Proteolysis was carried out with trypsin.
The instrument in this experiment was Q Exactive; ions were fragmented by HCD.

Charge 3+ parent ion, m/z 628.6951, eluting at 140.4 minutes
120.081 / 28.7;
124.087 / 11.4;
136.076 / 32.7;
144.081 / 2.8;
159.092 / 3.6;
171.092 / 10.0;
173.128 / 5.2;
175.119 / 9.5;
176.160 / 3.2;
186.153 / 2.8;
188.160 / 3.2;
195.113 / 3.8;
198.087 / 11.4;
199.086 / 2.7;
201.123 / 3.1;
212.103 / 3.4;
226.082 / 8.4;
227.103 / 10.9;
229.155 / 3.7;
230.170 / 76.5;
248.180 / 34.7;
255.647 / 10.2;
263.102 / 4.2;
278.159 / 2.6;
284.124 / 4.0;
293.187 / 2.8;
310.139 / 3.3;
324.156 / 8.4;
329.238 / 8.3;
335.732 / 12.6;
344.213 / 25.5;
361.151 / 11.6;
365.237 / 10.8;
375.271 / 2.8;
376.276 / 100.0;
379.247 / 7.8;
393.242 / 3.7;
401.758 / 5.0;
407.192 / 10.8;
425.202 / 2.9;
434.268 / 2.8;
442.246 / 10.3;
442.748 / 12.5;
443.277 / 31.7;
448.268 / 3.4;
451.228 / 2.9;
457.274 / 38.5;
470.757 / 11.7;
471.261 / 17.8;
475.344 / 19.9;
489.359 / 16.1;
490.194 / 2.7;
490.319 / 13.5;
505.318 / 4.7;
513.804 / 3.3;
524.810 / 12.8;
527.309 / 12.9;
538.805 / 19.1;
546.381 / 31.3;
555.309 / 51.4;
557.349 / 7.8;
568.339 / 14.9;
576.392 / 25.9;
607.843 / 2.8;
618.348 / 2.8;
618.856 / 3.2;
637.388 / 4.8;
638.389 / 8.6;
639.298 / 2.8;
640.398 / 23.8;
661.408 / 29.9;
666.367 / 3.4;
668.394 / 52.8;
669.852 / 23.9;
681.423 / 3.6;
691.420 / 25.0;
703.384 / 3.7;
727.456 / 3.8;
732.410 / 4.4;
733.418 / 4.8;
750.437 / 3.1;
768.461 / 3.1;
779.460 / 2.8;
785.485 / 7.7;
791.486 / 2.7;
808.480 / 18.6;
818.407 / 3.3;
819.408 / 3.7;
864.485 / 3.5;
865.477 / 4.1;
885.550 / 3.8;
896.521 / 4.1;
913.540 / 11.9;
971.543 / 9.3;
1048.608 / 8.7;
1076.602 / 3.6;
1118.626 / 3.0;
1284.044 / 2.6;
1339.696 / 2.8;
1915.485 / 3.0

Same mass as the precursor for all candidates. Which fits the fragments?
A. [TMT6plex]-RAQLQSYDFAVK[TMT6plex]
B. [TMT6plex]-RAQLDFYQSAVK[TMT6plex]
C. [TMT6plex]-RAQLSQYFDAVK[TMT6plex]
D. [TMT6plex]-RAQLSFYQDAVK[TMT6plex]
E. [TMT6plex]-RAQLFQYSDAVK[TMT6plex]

[TMT6plex]-RAQLSQYFDAVK[TMT6plex], listed as C. How many b and y ions match? 12 for A, 6 for B, 15 for C, 9 for D and 7 for E.

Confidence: near certain
Fragment matches:
120.081 immonium F
136.076 immonium Y
229.155 b2++
230.170 cleaved tag
293.187 b3++
376.276 y1+
393.242 b5++
448.268 b6-H2O++
457.274 b6++
475.344 y2+
538.805 b7++
546.381 y3+
568.339 b3-NH3+
661.408 y4+
669.852 b9++
681.423 b4-NH3+
768.461 b5-NH3+
785.485 b5+
808.480 y5+
885.550 a6+
896.521 b6-NH3+
913.540 b6+
971.543 y6+
1048.608 a7+
1076.602 b7+